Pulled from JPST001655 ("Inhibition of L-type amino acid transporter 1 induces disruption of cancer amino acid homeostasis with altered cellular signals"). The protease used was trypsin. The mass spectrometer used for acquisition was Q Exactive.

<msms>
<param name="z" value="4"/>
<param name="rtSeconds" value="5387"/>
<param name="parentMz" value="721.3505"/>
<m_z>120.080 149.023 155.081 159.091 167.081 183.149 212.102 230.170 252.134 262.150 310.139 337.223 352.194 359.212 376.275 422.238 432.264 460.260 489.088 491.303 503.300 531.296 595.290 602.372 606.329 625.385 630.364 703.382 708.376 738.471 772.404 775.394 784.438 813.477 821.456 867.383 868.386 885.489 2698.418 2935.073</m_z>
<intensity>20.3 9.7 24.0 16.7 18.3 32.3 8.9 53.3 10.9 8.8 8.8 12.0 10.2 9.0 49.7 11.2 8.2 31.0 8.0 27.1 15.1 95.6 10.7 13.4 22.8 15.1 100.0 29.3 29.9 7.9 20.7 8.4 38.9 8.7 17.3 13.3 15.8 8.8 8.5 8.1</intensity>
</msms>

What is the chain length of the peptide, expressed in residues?
Its length is 22 residues.

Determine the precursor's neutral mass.
2881.373 Da, which is the difference m/z − 1.00728 multiplied by 4.

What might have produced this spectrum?
(tmt)-ETAVPGPLGIEDIS(ph)PNLS(ph)PDDK(tmt)
Chance of being right: 99%
Lower-ranked matches: nothing close

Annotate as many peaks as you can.
155.081 = int. PG, 212.102 = int. PN, 230.170 = whole tag, 252.134 = int. PGP, 352.194 = y4^2, 359.212 = b1, 376.275 = y1, 422.238 = int. PGPLG, 432.264 = a2, 460.260 = b2, 491.303 = y2, 503.300 = a3, 531.296 = b3, 602.372 = a4, 606.329 = y3, 630.364 = b4, 703.382 = y4, 772.404 = y5-H3PO4, 784.438 = b6, 885.489 = y6-H3PO4